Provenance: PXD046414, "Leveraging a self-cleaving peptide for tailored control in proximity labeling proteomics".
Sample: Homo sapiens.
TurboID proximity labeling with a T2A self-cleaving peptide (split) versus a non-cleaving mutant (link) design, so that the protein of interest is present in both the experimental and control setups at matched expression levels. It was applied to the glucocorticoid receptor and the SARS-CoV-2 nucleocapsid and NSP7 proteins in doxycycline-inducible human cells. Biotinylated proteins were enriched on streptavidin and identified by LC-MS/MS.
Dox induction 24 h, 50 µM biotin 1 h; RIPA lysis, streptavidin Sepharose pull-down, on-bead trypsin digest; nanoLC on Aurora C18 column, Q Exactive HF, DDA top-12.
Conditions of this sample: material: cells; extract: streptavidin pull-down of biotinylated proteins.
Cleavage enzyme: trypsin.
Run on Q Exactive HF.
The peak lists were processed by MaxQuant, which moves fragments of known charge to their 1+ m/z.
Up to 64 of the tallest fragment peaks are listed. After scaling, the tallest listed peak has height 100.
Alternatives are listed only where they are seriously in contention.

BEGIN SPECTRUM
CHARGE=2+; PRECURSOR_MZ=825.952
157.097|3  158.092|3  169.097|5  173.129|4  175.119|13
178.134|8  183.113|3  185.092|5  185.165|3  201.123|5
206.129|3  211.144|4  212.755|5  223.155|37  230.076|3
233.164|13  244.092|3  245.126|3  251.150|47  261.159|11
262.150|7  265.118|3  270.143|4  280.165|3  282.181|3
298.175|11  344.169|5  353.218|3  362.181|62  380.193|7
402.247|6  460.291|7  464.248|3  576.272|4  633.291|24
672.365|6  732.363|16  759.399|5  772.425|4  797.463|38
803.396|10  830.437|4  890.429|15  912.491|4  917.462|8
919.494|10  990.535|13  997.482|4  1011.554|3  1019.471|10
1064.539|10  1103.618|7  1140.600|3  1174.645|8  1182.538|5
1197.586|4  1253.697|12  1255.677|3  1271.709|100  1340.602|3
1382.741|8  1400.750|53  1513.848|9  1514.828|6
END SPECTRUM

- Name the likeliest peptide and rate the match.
  HLEPALAFQLELNR
Est. probability: 99%
Could also be: none

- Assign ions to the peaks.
  y1-NH3 = 158.092; internal PA = 169.097; y1 = 175.119; a2 = 223.155; b2 = 251.150; internal PAL = 282.181; internal PALA = 353.218; b3-H2O = 362.181; b3 = 380.193; y3 = 402.247; y6 = 772.425; y7 = 919.494; y8 = 990.535; y9 = 1103.618; y10 = 1174.645; y11-H2O = 1253.697; y11 = 1271.709; y12-H2O = 1382.741; y12 = 1400.750; y13 = 1513.848